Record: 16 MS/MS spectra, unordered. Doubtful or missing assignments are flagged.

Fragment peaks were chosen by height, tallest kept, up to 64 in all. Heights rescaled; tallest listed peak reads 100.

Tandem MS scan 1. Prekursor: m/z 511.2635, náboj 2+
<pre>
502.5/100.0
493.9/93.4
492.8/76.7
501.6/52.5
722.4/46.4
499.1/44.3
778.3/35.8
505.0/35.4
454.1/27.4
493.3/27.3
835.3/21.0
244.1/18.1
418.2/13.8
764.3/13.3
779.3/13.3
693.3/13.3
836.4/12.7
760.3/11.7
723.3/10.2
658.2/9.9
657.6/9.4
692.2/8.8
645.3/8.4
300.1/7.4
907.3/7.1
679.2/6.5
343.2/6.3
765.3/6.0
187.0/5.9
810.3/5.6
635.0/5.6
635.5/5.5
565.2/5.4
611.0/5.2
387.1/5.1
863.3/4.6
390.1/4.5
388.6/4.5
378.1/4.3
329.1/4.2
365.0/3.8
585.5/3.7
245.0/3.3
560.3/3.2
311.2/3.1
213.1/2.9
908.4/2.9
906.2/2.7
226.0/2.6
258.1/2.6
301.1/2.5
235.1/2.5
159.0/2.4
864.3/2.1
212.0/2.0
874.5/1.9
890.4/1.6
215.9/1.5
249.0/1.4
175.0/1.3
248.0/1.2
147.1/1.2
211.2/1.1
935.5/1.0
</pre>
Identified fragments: 147.1 [y1 +K], 244.1 [y2 +P], 343.2 [y3 +V], 722.4 [y6 +SEY], 835.3 [y7 +I], 418.2 [y7++], 187.0 [b2 +GE], 300.1 [b3 +I], 387.1 [b4 +S], 679.2 [b6 +EY], 778.3 [b7 +V], 226.0 [y2-H2O], 760.3 [b7-H2O], 159.0 [a2], 502.5 [precursor-H2O++], 723.3 [y6 isotope], 779.3 [b7 isotope], 836.4 [y7 isotope]
Match: GEISEYVPK (99%)
Elemental formula: C46H72N10O16; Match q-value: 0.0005; Source protein: Large ribosomal subunit protein mL46 (MRPL17, P36528); Protein positions: 260-268; Organism: Saccharomyces cerevisiae

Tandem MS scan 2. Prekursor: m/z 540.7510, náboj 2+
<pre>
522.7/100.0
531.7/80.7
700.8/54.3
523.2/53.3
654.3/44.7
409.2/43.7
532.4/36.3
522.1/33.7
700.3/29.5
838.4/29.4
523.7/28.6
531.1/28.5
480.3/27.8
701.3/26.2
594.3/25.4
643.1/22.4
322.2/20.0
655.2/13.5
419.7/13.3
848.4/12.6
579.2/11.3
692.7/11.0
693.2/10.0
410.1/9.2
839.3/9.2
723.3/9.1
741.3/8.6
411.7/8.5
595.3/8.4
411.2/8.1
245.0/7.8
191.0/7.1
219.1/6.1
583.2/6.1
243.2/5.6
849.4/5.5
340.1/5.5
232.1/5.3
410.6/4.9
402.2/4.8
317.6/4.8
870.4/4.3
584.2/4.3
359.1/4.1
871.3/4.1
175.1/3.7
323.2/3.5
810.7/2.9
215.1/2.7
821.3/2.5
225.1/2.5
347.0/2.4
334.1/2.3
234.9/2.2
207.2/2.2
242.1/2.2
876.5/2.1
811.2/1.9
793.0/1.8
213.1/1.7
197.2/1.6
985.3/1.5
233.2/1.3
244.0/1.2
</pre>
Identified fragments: 175.1 [y1 +R], 322.2 [y2 +F], 409.2 [y3 +S], 480.3 [y4 +A], 594.3 [y5 +N], 723.3 [y6 +E], 838.4 [y7 +D], 419.7 [y7++], 243.2 [b2 +EI], 821.3 [y7-NH3], 225.1 [b2-H2O], 340.1 [b3-H2O], 583.2 [b5-H2O], 654.3 [b6-H2O], 741.3 [b7-H2O], 215.1 [a2], 531.7 [precursor-H2O++], 410.1 [y3 isotope], 595.3 [y5 isotope], 655.2 [b6-H2O isotope], 839.3 [y7 isotope]
Match: EIDENASFR (99%)
Elemental formula: C45H69N13O18; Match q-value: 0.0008; Source protein: Autophagy-related protein 11 (ATG11, Q12527); Protein positions: 301-309; Organism: Saccharomyces cerevisiae

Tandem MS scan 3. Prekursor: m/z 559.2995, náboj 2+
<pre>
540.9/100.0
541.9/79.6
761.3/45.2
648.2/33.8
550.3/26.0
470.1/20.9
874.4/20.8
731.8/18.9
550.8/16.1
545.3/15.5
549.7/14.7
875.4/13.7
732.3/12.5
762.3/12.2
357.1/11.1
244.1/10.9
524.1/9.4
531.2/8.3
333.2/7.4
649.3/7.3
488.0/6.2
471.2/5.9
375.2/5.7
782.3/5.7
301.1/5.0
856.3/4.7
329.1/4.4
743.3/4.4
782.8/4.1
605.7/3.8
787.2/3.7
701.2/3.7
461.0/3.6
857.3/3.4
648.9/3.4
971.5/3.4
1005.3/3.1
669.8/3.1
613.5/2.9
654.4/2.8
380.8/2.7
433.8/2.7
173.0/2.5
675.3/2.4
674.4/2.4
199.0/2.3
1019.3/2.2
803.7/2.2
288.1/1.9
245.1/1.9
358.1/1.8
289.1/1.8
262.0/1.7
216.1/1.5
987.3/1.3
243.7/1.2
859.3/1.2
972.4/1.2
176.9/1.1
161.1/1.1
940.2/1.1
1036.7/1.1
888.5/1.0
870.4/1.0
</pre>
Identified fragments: 262.0 [y2 +DK], 375.2 [y3 +L], 545.3 [y5 +GI], 648.2 [y6 +C], 761.3 [y7 +L], 874.4 [y8 +L], 173.0 [b2 +DG], 244.1 [b3 +A], 357.1 [b4 +L], 470.1 [b5 +L], 971.5 [b10], 329.1 [a4], 550.3 [precursor-H2O++], 762.3 [y7 isotope], 875.4 [y8 isotope], 972.4 [b10 isotope]
Match: DGALLCGILDK (90%)
Source protein: DNA-directed RNA polymerase I subunit RPA190 (RPA190, P10964); Protein positions: 773-783; Organism: Saccharomyces cerevisiae

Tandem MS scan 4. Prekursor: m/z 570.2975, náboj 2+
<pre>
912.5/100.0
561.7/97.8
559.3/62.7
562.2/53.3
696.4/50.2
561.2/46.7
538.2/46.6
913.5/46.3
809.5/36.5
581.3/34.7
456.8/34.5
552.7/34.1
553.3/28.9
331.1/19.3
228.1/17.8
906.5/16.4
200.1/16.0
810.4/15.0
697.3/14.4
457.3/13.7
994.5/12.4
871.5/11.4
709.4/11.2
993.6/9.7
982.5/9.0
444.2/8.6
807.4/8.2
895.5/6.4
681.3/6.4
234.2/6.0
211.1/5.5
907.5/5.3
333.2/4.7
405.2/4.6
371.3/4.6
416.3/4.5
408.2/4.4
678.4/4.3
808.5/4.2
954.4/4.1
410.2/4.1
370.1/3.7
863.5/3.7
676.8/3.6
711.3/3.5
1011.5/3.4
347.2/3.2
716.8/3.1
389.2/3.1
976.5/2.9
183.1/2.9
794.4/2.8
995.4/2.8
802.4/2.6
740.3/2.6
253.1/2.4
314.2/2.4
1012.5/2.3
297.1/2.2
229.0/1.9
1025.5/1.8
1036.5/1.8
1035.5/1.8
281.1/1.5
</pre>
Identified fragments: 234.2 [y2 +SK], 333.2 [y3 +V], 559.3 [y5 +PE], 696.4 [y6 +H], 809.5 [y7 +L], 405.2 [y7++], 912.5 [y8 +C], 456.8 [y8++], 1025.5 [y9 +L], 228.1 [b2 +NL], 331.1 [b3 +C], 444.2 [b4 +L], 581.3 [b5 +H], 807.4 [b7 +PE], 906.5 [b8 +V], 993.6 [b9 +S], 895.5 [y8-NH3], 211.1 [b2-NH3], 314.2 [b3-NH3], 976.5 [b9-NH3], 200.1 [a2], 416.3 [a4], 553.3 [a5], 561.7 [precursor-H2O++], 562.2 [precursor-NH3++], 697.3 [y6 isotope], 808.5 [b7 isotope], 810.4 [y7 isotope], 907.5 [b8 isotope], 913.5 [y8 isotope]
Match: NLCLHPEVSK (90%)
Source protein: General transcription and DNA repair factor IIH helicase subunit XPD/RAD3 (RAD3, P06839); Protein positions: 113-122; Organism: Saccharomyces cerevisiae

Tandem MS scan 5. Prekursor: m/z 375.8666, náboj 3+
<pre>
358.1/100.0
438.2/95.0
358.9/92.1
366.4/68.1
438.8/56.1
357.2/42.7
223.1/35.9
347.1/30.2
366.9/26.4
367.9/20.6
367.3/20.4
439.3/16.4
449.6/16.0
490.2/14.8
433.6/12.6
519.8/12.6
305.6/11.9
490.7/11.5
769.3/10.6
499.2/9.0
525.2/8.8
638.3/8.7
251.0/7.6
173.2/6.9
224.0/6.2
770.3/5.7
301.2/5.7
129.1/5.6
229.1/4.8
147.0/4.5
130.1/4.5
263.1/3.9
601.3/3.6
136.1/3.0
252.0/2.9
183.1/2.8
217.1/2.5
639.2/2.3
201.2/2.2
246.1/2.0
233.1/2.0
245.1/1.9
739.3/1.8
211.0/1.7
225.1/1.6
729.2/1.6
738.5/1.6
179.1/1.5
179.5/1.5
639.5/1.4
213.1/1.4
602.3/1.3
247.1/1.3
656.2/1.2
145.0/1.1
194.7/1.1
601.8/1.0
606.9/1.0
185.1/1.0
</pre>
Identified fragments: 147.0 [y1 +K], 357.2 [y3 +PL], 601.3 [y5 +LM], 301.2 [y5++], 738.5 [y6 +H], 438.2 [y7++ +H], 519.8 [y8++ +Y], 347.1 [y8+++], 251.0 [b2 +SY], 525.2 [b4 +HH], 263.1 [b4++], 638.3 [b5 +L], 769.3 [b6 +M], 433.6 [b7++ +P], 490.2 [b8++ +L], 129.1 [y1-H2O], 223.1 [a2], 136.1 [imm. Y], 639.2 [b5 isotope], 770.3 [b6 isotope]
Match: SYHHLMPLK (99%)
Elemental formula: C52H80N14O12S; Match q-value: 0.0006; Source protein: General transcription and DNA repair factor IIH subunit SSL1 (SSL1, Q04673); Protein positions: 379-387; Organism: Saccharomyces cerevisiae

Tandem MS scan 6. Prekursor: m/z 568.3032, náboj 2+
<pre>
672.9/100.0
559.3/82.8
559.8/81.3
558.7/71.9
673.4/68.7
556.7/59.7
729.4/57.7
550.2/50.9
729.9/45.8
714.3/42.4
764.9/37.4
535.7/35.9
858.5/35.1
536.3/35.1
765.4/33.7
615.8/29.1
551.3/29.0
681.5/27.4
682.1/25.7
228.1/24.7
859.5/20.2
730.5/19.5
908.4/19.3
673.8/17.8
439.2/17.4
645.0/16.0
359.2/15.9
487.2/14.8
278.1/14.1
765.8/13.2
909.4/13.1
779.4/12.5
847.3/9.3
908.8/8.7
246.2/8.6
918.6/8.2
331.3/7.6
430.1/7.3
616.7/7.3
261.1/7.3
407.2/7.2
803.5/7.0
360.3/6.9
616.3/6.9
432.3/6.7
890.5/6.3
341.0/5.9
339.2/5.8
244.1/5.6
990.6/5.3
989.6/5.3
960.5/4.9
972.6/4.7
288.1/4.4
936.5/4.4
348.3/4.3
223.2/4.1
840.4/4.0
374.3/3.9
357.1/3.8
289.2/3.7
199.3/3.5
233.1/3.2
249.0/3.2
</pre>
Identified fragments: 246.2 [y2 +VK], 359.2 [y3 +I], 672.9 [y6 +EIA], 729.4 [y7 +G], 858.5 [y8 +E], 430.1 [y8++], 487.2 [y9++ +N], 278.1 [b2 +YN], 407.2 [b3 +E], 890.5 [b8], 989.6 [b9 +V], 261.1 [b2-NH3], 559.3 [precursor-H2O++], 859.5 [y8 isotope]
Match: YNEGEIAIVK (98%)
Elemental formula: C51H82N12O17; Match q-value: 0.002; Source protein: DNA polymerase alpha-associated DNA helicase A (HCS1, P34243); Protein positions: 544-553; Organism: Saccharomyces cerevisiae

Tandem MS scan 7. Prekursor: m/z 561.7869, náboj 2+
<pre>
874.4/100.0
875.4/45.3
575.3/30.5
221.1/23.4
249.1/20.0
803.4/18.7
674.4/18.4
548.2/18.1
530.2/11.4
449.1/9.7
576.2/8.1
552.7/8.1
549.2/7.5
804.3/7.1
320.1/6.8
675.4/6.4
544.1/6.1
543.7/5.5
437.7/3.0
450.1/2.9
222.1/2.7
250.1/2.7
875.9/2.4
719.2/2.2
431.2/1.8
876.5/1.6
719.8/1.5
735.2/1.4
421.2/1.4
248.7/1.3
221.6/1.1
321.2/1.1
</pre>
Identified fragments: 575.3 [y5], 674.4 [y6 +V], 803.4 [y7 +E], 874.4 [y8 +A], 437.7 [y8++], 249.1 [b2 +TF], 320.1 [b3 +A], 449.1 [b4 +E], 548.2 [b5 +V], 431.2 [b4-H2O], 530.2 [b5-H2O], 221.1 [a2], 552.7 [precursor-H2O++], 450.1 [b4 isotope], 549.2 [b5 isotope], 576.2 [y5 isotope], 675.4 [y6 isotope], 804.3 [y7 isotope], 875.4 [y8 isotope]
Match: TFAEVPTTEK (90%)
Elemental formula: C50H79N11O18; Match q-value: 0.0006; Source protein: General transcription and DNA repair factor IIH subunit SSL1 (SSL1, Q04673); Protein positions: 388-397; Organism: Saccharomyces cerevisiae

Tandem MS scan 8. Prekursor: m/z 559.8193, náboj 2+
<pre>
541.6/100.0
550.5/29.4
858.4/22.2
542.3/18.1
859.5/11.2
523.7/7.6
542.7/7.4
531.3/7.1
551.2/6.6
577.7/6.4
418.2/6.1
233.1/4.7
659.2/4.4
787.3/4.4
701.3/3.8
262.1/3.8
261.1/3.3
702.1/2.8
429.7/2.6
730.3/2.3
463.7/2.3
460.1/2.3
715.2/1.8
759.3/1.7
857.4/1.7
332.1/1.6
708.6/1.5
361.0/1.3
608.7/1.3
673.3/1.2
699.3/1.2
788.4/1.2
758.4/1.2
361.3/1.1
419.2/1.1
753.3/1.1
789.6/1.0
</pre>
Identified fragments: 262.1 [y2 +SR], 659.2 [y6], 787.3 [y7 +Q], 460.1 [b4], 857.4 [b8], 730.3 [a7], 550.5 [precursor-H2O++], 788.4 [y7 isotope]
Match: FAIQGQIVSR (70%); FIAQGQIVSR (20%)

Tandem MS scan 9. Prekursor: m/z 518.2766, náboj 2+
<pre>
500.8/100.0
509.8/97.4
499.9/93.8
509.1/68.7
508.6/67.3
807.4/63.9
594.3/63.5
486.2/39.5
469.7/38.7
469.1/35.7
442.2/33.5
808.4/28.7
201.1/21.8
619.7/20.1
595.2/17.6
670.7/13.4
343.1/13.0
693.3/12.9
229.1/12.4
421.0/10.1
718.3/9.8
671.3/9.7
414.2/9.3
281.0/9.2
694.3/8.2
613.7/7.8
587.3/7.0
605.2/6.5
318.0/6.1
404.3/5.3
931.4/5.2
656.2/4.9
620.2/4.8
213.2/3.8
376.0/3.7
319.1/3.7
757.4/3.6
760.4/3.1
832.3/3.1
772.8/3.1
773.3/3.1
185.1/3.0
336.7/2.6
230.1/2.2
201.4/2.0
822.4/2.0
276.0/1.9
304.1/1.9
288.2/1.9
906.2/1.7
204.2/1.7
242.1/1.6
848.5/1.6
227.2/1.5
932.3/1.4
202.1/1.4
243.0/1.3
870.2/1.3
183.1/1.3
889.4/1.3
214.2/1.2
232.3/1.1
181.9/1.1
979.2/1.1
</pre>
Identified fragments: 318.0 [y3 +NGK], 594.3 [y5 +YL], 693.3 [y6 +V], 807.4 [y7 +N], 404.3 [y7++], 229.1 [b2 +DI], 343.1 [b3 +N], 442.2 [b4 +V], 605.2 [b5 +Y], 718.3 [b6 +L], 832.3 [b7 +N], 889.4 [b8 +G], 587.3 [b5-H2O], 201.1 [a2], 414.2 [y4-NH3 or a4], 509.1 [precursor-H2O++], 595.2 [y5 isotope], 808.4 [y7 isotope]
Match: DINVYLNGK (99%)
Elemental formula: C46H74N12O15; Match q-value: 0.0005; Source protein: DNA topoisomerase 2 (TOP2, P06786); Protein positions: 232-240; Organism: Saccharomyces cerevisiae

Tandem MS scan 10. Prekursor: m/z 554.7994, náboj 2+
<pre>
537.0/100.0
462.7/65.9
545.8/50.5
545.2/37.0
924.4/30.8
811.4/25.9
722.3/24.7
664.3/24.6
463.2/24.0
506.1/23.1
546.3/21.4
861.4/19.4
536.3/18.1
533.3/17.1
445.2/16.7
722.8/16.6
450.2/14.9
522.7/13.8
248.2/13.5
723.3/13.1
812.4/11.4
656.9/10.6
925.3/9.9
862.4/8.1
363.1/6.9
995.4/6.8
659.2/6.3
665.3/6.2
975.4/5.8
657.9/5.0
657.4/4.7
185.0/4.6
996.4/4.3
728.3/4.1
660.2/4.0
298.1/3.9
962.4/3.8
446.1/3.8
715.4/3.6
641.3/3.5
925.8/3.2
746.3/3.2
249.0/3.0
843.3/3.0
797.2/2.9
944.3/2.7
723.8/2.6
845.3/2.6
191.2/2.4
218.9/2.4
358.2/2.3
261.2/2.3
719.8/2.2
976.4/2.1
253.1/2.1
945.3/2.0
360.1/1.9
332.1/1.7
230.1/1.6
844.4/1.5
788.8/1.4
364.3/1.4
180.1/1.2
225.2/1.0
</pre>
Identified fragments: 248.2 [y2 +TK], 363.1 [y3 +D], 450.2 [y4 +S], 664.3 [y6 +LT], 811.4 [y7 +M[+15.9949]], 924.4 [y8 +L], 462.7 [y8++], 995.4 [y9 +A], 185.0 [b2 +LA], 298.1 [b3 +L], 445.2 [b4 +M[+15.9949]], 659.2 [b6 +LT], 746.3 [b7 +S], 861.4 [b8 +D], 962.4 [b9 +T], 230.1 [y2-H2O], 533.3 [y5-H2O], 641.3 [b6-H2O], 728.3 [b7-H2O], 843.3 [b8-H2O], 545.8 [precursor-H2O++], 364.3 [y3 isotope], 446.1 [b4 isotope], 665.3 [y6 isotope], 812.4 [y7 isotope], 844.4 [b8-H2O isotope], 862.4 [b8 isotope], 925.3 [y8 isotope], 996.4 [y9 isotope]
Match: LALM[+15.9949]LTSDTK (99%)
Elemental formula: C47H85N11O17S; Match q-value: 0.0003; Source protein: General transcription and DNA repair factor IIH subunit TFB2 (TFB2, Q02939); Protein positions: 274-283; Organism: Saccharomyces cerevisiae

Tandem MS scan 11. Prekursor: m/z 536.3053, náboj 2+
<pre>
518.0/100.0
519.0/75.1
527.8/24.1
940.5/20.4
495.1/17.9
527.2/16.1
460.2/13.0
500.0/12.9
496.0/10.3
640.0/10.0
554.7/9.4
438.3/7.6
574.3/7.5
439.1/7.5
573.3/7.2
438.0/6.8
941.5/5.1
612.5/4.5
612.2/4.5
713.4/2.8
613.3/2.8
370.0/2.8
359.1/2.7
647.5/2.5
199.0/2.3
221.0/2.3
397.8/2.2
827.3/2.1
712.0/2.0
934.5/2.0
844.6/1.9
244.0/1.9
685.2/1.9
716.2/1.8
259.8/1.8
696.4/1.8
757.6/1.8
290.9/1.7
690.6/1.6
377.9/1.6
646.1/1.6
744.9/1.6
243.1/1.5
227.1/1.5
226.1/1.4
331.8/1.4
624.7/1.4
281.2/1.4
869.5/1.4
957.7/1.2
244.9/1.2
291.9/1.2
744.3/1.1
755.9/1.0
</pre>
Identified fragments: 359.1 [y3 +NLL], 460.2 [y4 +T], 573.3 [y5 +L], 612.2 [b6], 713.4 [b7 +T], 827.3 [b8 +N], 940.5 [b9 +L], 527.2 [precursor-H2O++], 941.5 [b9 isotope]
Match: DLGNVLTNLL (99%)
Elemental formula: C47H82N12O16; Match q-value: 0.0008; Source protein: Pre-rRNA-processing protein ESF2 (ESF2, P53743); Protein positions: 307-316; Organism: Saccharomyces cerevisiae

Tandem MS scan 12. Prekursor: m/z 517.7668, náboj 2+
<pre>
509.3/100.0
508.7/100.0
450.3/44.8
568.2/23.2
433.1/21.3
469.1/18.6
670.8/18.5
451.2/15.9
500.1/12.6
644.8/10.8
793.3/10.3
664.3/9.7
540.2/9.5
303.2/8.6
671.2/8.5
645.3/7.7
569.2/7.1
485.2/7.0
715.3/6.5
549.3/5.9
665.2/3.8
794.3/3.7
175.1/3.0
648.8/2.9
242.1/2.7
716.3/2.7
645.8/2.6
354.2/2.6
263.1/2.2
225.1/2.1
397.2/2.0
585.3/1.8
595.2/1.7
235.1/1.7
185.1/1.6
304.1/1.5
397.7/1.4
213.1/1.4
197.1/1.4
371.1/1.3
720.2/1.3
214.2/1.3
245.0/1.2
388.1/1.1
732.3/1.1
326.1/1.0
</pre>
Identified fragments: 175.1 [y1 +R], 303.2 [y2 +Q], 450.3 [y3 +F], 549.3 [y4 +V], 664.3 [y5 +D], 793.3 [y6 +E], 397.2 [y6++], 242.1 [b2 +QL], 585.3 [b5 +EDV], 433.1 [y3-NH3], 225.1 [b2-NH3], 354.2 [b3-NH3], 469.1 [b4-NH3], 568.2 [b5-NH3], 715.3 [b6-NH3], 508.7 [precursor-H2O++], 451.2 [y3 isotope], 569.2 [b5-NH3 isotope], 665.2 [y5 isotope], 716.3 [b6-NH3 isotope], 794.3 [y6 isotope]
Match: QLEDVFQR (99%)
Elemental formula: C45H71N13O15; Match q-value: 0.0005; Source protein: Autophagy-related protein 19 (ATG19, P35193); Protein positions: 217-224; Organism: Saccharomyces cerevisiae

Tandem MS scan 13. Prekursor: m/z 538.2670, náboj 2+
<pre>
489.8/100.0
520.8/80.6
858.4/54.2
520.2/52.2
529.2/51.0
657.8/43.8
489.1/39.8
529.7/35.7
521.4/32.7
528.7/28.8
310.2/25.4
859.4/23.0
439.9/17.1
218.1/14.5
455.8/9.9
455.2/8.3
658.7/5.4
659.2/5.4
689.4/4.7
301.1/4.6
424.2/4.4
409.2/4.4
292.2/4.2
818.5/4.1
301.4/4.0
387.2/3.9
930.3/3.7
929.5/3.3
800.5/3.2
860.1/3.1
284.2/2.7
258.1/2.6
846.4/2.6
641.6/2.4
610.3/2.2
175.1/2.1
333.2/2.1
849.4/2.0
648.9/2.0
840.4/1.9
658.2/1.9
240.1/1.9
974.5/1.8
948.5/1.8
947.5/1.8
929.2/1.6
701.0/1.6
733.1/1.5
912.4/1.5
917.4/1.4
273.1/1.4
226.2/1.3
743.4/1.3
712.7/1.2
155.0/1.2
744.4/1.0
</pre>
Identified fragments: 218.1 [y2 +AK], 333.2 [y3 +D], 689.4 [y6 +EKV], 818.5 [y7 +E], 258.1 [b2 +[+42.0106]-SQ], 387.2 [b3 +E], 858.4 [b7], 800.5 [y7-H2O], 529.2 [precursor-H2O++], 859.4 [b7 isotope]
Match: [+42.0106]-SQEEKVDAK (98%)
Elemental formula: C44H74N12O19; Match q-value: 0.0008; Source protein: RNA-binding protein SGN1 (SGN1, P40561); Protein positions: 2-10; Organism: Saccharomyces cerevisiae

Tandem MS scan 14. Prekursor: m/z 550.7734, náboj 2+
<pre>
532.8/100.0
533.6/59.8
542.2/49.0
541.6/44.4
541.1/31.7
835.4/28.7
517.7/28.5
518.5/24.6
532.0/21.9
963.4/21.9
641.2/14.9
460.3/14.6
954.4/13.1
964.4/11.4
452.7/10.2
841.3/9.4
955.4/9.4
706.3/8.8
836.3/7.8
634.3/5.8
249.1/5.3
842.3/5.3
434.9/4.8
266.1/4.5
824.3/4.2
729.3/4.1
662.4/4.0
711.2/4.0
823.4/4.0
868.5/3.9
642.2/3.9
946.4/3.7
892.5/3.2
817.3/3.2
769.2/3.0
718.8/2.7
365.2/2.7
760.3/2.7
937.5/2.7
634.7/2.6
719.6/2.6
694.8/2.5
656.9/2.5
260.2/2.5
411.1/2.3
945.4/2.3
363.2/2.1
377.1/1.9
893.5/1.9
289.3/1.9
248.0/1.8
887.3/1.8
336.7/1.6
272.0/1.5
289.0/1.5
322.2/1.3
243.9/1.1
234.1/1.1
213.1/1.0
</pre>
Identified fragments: 260.2 [y2 +LK], 460.3 [y4 +SI], 706.3 [y6 +MD], 835.4 [y7 +E], 963.4 [y8 +Q], 266.1 [b2 +HQ], 641.2 [b5 +EMD], 841.3 [b7 +SI], 954.4 [b8 +L], 817.3 [y7-H2O], 945.4 [y8-H2O], 946.4 [y8-NH3], 249.1 [b2-NH3], 377.1 [b3-H2O], 711.2 [b6-NH3], 823.4 [b7-H2O], 824.3 [b7-NH3], 937.5 [b8-NH3], 541.6 [precursor-H2O++], 642.2 [b5 isotope], 836.3 [y7 isotope], 842.3 [b7 isotope], 955.4 [b8 isotope], 964.4 [y8 isotope]
Match: HQEMDSILK (99%)
Elemental formula: C46H77N13O16S; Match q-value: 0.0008; Source protein: GPI ethanolamine phosphate transferase 2 (LAS21, P40367); Protein positions: 229-237; Organism: Saccharomyces cerevisiae

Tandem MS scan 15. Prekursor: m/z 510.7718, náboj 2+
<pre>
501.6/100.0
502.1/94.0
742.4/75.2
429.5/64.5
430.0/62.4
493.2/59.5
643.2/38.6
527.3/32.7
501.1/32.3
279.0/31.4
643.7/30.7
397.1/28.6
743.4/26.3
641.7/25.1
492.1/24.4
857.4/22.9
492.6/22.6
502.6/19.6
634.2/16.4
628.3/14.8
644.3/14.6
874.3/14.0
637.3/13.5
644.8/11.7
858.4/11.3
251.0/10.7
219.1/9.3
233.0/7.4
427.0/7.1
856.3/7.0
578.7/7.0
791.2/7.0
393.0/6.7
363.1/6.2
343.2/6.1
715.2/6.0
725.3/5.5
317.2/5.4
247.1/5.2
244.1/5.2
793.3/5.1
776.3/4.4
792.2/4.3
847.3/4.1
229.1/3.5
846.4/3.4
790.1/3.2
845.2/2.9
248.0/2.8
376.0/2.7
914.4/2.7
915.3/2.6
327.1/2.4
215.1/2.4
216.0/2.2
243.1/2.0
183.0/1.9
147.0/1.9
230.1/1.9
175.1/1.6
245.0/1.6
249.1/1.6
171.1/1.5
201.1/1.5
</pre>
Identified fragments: 147.0 [y1 +K], 317.2 [y3 +GI], 430.0 [y4 +L], 527.3 [y5 +P], 628.3 [y6 +T], 742.4 [y7 +N], 857.4 [y8 +D], 429.5 [y8++], 279.0 [b2 +YD], 393.0 [b3 +N], 874.3 [b8], 243.1 [y2-NH3], 725.3 [y7-NH3], 376.0 [b3-NH3], 856.3 [b8-H2O], 251.0 [a2], 846.4 [a8], 501.6 [precursor-H2O++], 743.4 [y7 isotope], 858.4 [y8 isotope]
Match: YDNTPLGIK (99%)
Elemental formula: C46H73N11O15; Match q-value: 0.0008; Source protein: Nuclear protein localization protein 4 (NPL4, P33755); Protein positions: 270-278; Organism: Saccharomyces cerevisiae

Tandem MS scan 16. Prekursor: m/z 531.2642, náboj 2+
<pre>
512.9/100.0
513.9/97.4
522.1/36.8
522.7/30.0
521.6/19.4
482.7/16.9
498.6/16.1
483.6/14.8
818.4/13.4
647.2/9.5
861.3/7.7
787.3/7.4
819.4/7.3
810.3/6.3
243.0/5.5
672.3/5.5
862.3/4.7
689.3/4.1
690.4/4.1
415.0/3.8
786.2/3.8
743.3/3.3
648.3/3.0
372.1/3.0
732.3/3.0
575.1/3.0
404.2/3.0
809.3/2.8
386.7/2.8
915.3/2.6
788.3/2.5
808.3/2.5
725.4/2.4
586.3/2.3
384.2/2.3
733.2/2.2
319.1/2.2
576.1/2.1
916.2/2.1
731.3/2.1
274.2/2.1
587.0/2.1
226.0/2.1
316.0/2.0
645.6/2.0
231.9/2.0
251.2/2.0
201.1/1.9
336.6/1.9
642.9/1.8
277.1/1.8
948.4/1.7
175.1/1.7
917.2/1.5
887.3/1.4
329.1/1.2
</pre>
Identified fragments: 175.1 [y1 +R], 319.1 [y3 +GS], 647.2 [y7], 861.3 [y9 +DV], 316.0 [b3 +LSD], 743.3 [b8], 725.4 [b8-H2O], 522.1 [precursor-H2O++], 648.3 [y7 isotope], 862.3 [y9 isotope]
Match: LSDVDGGVGSR (98%)
Elemental formula: C42H72N14O18; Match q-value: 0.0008; Source protein: SAGA complex subunit SPT8 (SPT8, P38915); Protein positions: 122-132; Organism: Saccharomyces cerevisiae

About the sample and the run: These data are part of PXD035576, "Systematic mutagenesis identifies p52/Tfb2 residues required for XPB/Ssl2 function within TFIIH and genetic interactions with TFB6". The biological material was derived from Saccharomyces cerevisiae. Proteins were digested with trypsin. Data acquired on Orbitrap Eclipse. MS2 resolution: low (0.5 m/z tolerance).